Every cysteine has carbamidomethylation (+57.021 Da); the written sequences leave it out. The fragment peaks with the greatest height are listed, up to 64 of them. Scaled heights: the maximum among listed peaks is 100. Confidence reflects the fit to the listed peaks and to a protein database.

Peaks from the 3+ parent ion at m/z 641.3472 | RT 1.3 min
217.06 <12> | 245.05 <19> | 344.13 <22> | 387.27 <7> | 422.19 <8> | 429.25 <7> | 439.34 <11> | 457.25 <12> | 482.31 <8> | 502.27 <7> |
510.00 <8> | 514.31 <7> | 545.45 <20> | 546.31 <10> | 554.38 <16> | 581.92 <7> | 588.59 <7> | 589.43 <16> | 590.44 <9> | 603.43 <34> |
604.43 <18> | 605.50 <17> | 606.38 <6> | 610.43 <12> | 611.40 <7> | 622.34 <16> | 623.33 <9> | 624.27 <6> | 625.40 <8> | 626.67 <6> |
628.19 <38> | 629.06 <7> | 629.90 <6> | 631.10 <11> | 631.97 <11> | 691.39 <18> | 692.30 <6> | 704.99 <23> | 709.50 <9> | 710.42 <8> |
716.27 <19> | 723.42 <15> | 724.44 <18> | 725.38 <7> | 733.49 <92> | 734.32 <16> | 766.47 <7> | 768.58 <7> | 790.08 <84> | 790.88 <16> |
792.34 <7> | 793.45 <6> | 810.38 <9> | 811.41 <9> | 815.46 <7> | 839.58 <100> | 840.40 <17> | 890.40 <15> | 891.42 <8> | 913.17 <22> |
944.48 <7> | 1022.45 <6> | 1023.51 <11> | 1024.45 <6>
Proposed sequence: PFVLGPTHEEVITDLVR - high, 99%
Formula: C88H140N22O26
Calculated monoisotopic mass: 1921.0309 Da
Precursor error: -5.8 ppm
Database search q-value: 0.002
Ion assignments: 217.06 -> a2 | 245.05 -> b2 | 344.13 -> b3 | 387.27 -> y3 | 429.25 -> a4 | 457.25 -> b4 | 502.27 -> y4 | 514.31 -> b5 | 545.45 -> b10-H2O++ | 554.38 -> b10++ | 603.43 -> y5 | 704.99 -> y12++ | 716.27 -> y6 | 724.44 -> y13-H2O++ | 733.49 -> y13++ | 768.58 -> b14++ | 790.08 -> y14++ | 815.46 -> y7 | 839.58 -> y15++ | 913.17 -> y16++ | 944.48 -> y8

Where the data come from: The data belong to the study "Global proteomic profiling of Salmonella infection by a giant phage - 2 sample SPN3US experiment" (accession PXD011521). Protein digestion was performed with trypsin. Mass spectrometer used: LTQ Orbitrap Velos. Fragments were measured at unit resolution, so match them within 0.5 m/z.